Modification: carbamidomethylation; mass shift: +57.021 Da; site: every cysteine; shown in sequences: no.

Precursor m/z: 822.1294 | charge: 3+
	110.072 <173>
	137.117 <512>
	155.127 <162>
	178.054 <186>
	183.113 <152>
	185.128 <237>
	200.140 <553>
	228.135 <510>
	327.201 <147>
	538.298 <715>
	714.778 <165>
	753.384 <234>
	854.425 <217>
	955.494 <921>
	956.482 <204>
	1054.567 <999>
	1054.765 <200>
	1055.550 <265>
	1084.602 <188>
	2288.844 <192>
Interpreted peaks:
185.128 y1
200.140 a2
228.135 b2
327.201 b3
538.298 y4
753.384 y6
854.425 y7
955.494 y8
1054.567 y9
ID: QVVPK[Label:13C(6)15N(2)]PINPTSQIVTTSQPQQR[Label:13C(6)15N(4)]
Confidence: very likely
Lower-ranked matches: n/a
Chemical formula: C94[13C]12H180N26[15N]6O34
Monoisotopic mass: 2463.3564 Da
Mass error: +4.0 ppm
Explained intensity: 65%
Bonds covered: 8 of 21

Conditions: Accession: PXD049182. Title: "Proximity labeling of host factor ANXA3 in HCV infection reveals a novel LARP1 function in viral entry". Recorded for this sample: organism: Homo sapiens; hepatitis C virus; strain: Huh7.5; material: cell lysate streptavidin pull-down; extract: biotinylated proteins, streptavidin enrichment, in-gel trypsin digest. The protease here was trypsin. These are HCD spectra acquired on Q Exactive.